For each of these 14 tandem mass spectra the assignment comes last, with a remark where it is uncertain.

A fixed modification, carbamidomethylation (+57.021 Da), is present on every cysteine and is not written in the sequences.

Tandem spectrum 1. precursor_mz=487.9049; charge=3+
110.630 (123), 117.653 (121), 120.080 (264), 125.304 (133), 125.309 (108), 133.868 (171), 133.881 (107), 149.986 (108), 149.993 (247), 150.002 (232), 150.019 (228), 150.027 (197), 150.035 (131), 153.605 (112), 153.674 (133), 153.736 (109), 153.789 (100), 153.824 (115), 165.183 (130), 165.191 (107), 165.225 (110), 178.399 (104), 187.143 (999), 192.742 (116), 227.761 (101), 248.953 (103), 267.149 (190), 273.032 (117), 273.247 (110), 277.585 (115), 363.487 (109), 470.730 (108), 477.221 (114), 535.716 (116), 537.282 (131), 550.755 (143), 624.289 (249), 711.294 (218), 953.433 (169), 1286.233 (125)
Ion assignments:
  120.080 immonium F
  187.143 a2
  477.221 y7^2
  537.282 FFK[+114.0429] internal
  550.755 y8^2
  624.289 y9^2
  711.294 y6
  953.433 y7
Peptide call: TIFFK[+114.0429]DDGNYK, probability 55%; else TIFFKDDGNYK[+114.0429], probability 35%
The fragments leave the site open.

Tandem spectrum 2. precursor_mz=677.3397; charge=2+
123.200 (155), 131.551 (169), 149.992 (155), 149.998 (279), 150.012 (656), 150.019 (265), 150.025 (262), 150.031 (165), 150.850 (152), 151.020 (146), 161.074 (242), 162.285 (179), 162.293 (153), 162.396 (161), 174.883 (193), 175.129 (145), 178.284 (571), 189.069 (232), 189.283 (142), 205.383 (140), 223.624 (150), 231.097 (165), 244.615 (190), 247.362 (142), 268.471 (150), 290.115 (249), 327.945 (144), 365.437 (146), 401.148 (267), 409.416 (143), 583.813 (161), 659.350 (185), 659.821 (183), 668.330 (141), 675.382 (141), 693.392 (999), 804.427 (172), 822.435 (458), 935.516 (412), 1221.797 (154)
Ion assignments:
  161.074 a2
  189.069 b2
  290.115 b3
  401.148 b4-H2O
  668.330 precursor-H2O^2
  675.382 y6-H2O
  693.392 y6
  804.427 y7-H2O
  822.435 y7
  935.516 y8
Peptide call: GMTELEPSKFSK, probability 90%
Mass error: +0.2 ppm
Bond coverage: 5 of 11
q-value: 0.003
Residues whose order the peaks leave open: G1-M2, P7-K12

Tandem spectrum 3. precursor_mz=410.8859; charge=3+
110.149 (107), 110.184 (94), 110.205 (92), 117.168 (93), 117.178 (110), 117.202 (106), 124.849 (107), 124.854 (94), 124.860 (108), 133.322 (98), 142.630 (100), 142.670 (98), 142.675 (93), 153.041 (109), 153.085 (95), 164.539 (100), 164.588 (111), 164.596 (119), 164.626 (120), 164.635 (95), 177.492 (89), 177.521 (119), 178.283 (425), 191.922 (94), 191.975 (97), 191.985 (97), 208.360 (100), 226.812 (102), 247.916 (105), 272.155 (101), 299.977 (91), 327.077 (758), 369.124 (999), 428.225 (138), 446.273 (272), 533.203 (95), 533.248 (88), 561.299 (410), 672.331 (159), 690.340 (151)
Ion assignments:
  428.225 b3
  561.299 y4
  672.331 y5-H2O
  690.340 y5
Peptide call: K[+114.0429]ANLEREEK, probability 90%
Mass error: -0.4 ppm
Bond coverage: 3 of 8
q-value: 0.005
Residues whose order the peaks leave open: K1-N3, R6-K9

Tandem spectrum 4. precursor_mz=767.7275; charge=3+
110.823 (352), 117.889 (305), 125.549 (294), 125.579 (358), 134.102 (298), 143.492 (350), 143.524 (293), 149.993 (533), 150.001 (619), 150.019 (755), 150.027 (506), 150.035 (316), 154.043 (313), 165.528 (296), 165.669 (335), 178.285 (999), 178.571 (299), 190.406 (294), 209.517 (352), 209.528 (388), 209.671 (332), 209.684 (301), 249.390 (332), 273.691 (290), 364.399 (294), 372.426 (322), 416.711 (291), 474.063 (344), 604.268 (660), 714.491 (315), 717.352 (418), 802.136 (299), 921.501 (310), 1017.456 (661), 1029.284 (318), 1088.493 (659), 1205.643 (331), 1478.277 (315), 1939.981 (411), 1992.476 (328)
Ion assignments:
  604.268 y6
  717.352 y7
  1017.456 y10
  1088.493 y11
Peptide call: AKESLK[+114.0429]ELSLAGNELGDEGAR, probability 40%; else AK[+114.0429]ESLKELSLAGNELGDEGAR, probability 20%
The fragments leave the site open.

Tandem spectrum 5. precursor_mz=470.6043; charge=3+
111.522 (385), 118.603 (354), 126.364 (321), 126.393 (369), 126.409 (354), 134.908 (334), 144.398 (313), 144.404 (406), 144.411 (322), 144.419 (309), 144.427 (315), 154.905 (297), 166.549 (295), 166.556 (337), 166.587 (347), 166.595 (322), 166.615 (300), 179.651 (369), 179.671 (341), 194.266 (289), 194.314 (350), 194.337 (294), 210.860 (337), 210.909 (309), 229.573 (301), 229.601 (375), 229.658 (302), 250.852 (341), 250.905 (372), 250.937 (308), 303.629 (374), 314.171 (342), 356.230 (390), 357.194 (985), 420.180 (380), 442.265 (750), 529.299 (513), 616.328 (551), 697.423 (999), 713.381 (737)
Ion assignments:
  356.230 b2
  357.194 y7^2
  442.265 y4
  529.299 y5
  616.328 y6
  697.423 b5
  713.381 y7
Peptide call: K[+114.0429]LLLDPSSPPTK, probability 90%
Mass error: -1.1 ppm
Bond coverage: 5 of 11
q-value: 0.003
Residues whose order the peaks leave open: K1-L2, L3-D5, P9-K12

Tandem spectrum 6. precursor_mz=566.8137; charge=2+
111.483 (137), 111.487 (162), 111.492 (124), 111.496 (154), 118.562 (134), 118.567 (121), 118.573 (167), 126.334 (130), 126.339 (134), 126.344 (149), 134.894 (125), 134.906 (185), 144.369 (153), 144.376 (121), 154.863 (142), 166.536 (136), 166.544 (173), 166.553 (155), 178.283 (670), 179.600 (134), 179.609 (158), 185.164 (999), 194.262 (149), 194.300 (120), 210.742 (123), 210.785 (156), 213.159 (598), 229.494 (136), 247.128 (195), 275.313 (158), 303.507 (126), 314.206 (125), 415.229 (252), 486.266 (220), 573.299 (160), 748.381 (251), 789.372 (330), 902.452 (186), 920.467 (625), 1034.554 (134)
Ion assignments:
  185.164 a2
  213.159 b2
  247.128 y2
  314.206 b3
  415.229 TAK[+114.0429] internal
  486.266 TAK[+114.0429]A internal
  748.381 y6
  902.452 y8-H2O
  920.467 y8
Peptide call: VLTAK[+114.0429]ASTDL, probability 90%
Mass error: -0.6 ppm
Bond coverage: 4 of 9
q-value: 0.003
Residues whose order the peaks leave open: V1-L2, K5-T8, D9-L10

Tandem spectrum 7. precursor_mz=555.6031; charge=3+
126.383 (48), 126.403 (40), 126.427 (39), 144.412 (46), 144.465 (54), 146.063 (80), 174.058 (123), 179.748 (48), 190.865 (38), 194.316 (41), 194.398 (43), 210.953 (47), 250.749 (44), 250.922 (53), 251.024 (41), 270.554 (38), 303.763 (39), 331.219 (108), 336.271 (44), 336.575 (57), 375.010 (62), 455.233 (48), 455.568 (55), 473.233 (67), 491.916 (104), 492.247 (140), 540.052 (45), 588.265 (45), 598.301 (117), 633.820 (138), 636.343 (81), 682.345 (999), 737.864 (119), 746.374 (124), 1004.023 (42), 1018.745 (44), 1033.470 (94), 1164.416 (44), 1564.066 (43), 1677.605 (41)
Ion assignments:
  146.063 a1
  174.058 b1
  331.219 y2
  455.233 y10^3
  455.568 y10^3 13C
  598.301 y8^2
  633.820 y9^2
  682.345 y10^2
  737.864 y11-NH3^2
  746.374 y11^2
Peptide call: [+42.0106]-MQPASAK[+114.0429]WYDRR, probability 90%
Mass error: -0.9 ppm
Bond coverage: 5 of 11
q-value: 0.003
Residues whose order the peaks leave open: S5-D10

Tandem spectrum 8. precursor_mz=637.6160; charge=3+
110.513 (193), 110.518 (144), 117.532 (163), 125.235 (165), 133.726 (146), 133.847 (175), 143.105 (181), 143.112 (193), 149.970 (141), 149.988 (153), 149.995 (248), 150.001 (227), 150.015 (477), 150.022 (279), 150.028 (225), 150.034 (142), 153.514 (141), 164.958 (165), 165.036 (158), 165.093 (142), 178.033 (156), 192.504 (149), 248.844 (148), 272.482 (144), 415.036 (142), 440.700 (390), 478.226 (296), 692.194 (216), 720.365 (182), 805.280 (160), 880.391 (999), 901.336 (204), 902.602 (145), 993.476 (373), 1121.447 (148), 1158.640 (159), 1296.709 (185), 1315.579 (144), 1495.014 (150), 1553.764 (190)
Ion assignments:
  440.700 y6^2
  478.226 y4
  692.194 b5
  720.365 y5
  805.280 b6
  880.391 y6
  901.336 b7-NH3
  993.476 y7
Peptide call: CPCNCLLICK[+114.0429]DTSR, probability 90%
Mass error: -0.3 ppm
Bond coverage: 6 of 13
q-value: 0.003
Residues whose order the peaks leave open: C1-C5, D11-R14

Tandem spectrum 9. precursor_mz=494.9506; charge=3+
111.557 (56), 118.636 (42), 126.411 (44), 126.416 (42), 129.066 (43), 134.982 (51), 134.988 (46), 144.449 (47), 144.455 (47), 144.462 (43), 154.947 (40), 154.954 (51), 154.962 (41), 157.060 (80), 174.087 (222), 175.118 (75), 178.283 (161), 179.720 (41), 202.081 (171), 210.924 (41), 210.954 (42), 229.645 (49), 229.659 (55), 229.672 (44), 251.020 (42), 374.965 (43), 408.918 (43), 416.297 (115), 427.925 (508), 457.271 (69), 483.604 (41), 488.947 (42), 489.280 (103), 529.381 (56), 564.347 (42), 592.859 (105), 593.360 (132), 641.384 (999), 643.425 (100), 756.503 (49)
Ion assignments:
  174.087 a2
  175.118 y1
  202.081 b2
  416.297 y3
  427.925 y10^3
  488.947 precursor-H2O^3
  489.280 precursor-NH3^3
  529.381 y4
  564.347 y8^2
  592.859 y9^2
  593.360 y9^2 13C
  641.384 y10^2
  643.425 y5
  756.503 y6
Peptide call: NSPGEK[+114.0429]INLLKR, probability 99%
Mass error: -1.0 ppm
Bond coverage: 8 of 11
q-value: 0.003
Residues whose order the peaks leave open: N1-S2, E5-K6, L10-K11

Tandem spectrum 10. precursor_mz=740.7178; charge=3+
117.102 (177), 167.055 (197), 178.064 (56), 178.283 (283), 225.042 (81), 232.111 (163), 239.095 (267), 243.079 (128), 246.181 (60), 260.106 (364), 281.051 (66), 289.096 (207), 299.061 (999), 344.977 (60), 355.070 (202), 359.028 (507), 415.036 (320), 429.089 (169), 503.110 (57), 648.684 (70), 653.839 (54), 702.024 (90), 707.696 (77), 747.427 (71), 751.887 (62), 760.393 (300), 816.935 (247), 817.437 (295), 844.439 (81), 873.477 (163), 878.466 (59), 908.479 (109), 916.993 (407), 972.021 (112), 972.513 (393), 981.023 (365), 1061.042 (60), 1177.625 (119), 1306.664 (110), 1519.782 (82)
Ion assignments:
  232.111 a2
  246.181 y2
  260.106 b2
  289.096 CQ internal
  653.839 y10^2
  707.696 y17^3
  747.427 y6
  751.887 y12-NH3^2
  760.393 y12^2
  816.935 y13^2
  817.437 y13^2 13C
  873.477 y14^2
  878.466 y7
  908.479 y15-NH3^2
  916.993 y15^2
  972.021 y16-H2O^2
  972.513 y16-NH3^2
  981.023 y16^2
  1061.042 y17^2
  1177.625 y9
  1306.664 y10
  1519.782 y12
Peptide call: VCQSLINVEGK[+114.0429]MHQHVVK, probability 98%
Mass error: +0.6 ppm
Bond coverage: 11 of 17
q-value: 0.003
Residues whose order the peaks leave open: N7-V8, G10-K11, H13-V16, V17-K18

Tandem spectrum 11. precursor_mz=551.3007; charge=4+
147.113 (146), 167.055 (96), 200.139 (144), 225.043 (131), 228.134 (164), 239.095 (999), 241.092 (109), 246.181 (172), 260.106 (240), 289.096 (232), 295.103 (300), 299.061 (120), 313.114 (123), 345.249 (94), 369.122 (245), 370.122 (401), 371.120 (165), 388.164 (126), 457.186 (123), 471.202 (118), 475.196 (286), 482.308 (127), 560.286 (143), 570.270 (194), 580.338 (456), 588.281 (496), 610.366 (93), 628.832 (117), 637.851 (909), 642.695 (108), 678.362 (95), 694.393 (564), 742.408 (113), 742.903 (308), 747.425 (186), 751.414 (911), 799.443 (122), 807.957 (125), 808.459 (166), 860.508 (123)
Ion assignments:
  147.113 y1
  200.139 IN-CO internal
  228.134 IN internal
  246.181 y2
  260.106 b2
  289.096 CQ internal
  345.249 y3
  388.164 b3
  457.186 b4-H2O
  475.196 b4
  482.308 y4
  560.286 a5
  570.270 b5-H2O
  580.338 y9^2
  588.281 b5
  610.366 y5
  637.851 y10^2
  694.393 y11^2
  742.408 y12-H2O^2
  742.903 y12-NH3^2
  747.425 y6
  751.414 y12^2
  799.443 y13-NH3^2
  807.957 y13^2
  808.459 y13^2 13C
  860.508 y7
Peptide call: VCQSLINLDGK[+114.0429]LHQHVVK, probability 99%
Mass error: -0.1 ppm
Bond coverage: 15 of 17
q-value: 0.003
Residues whose order the peaks leave open: V1-C2, G10-K11

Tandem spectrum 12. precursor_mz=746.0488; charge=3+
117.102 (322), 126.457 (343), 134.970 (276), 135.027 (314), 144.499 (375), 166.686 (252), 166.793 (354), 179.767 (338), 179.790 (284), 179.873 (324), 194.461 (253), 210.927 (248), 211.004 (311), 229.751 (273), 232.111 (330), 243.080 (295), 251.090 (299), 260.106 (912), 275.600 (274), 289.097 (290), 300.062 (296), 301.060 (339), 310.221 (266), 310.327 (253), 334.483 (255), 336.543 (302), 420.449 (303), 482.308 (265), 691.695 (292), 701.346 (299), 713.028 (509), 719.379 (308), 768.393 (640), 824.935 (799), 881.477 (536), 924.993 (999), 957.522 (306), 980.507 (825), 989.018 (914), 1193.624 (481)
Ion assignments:
  232.111 a2
  260.106 b2
  289.097 CQ internal
  713.028 y17^3
  768.393 y12^2
  824.935 y13^2
  881.477 y14^2
  924.993 y15^2
  980.507 y16-NH3^2
  989.018 y16^2
  1193.624 y9
Peptide call: VCQSLINVEGKM[+15.9949]HQHVVK[+114.0429], probability 80%; else VCQSLINVEGK[+114.0429]M[+15.9949]HQHVVK, probability 10%
The fragments leave the site open.

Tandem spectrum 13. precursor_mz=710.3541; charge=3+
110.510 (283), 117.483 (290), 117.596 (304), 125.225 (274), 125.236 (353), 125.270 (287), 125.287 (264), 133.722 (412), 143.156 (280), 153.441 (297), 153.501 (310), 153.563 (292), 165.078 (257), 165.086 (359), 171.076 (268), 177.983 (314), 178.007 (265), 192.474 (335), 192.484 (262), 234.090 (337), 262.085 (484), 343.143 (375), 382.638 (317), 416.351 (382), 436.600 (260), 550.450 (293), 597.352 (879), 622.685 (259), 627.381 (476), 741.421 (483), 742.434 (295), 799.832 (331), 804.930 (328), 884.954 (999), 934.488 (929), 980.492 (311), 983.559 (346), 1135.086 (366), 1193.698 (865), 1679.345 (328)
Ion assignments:
  234.090 a2
  262.085 b2
  343.143 b3-H2O
  597.352 y10^2
  627.381 y6
  741.421 y7
  804.930 y14^2
  884.954 y15^2
  934.488 y16^2
  983.559 y8
  1193.698 y10
Peptide call: CTVCNEATPIK[+114.0429]NPPTGKK, probability 90%
Mass error: -0.0 ppm
Bond coverage: 7 of 17
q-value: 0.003
Residues whose order the peaks leave open: C1-T2, N5-T8, P9-I10, P13-K18

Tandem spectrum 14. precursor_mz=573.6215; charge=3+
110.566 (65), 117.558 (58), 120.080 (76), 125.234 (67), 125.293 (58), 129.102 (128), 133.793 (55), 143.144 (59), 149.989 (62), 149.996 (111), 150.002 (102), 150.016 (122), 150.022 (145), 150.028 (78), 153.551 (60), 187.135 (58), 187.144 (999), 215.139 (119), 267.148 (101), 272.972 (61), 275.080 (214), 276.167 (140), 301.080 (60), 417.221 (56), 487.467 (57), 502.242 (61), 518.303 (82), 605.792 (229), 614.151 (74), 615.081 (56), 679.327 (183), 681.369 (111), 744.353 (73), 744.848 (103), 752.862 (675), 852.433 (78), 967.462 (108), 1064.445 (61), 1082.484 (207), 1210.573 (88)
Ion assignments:
  120.080 immonium F
  187.144 a2
  215.139 b2
  276.167 y2
  502.242 y11^3
  518.303 y3
  605.792 y9^2
  679.327 y10^2
  681.369 y4
  744.353 y11-NH3^2
  744.848 y11-NH3^2 13C
  752.862 y11^2
  852.433 y6
  967.462 y7
  1082.484 y8
  1210.573 y9
Peptide call: TIFFKDDGNYK[+114.0429]TR, probability 99%
Mass error: +0.2 ppm
Bond coverage: 9 of 12
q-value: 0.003
Residues whose order the peaks leave open: T1-I2, G8-N9, T12-R13

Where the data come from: The sample was obtained from Homo sapiens. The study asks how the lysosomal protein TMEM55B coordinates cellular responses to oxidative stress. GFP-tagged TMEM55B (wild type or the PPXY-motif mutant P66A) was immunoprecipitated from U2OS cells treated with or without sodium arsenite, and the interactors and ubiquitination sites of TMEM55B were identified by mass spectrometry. The sample: strain: U2OS; material: cells; genotype: overexpression of TMEM55B-GFP; extract: GFP immunoprecipitation, gel bands. Digestion: trypsin. The measurements used Orbitrap Fusion Lumos as the mass spectrometer and HCD for fragmentation.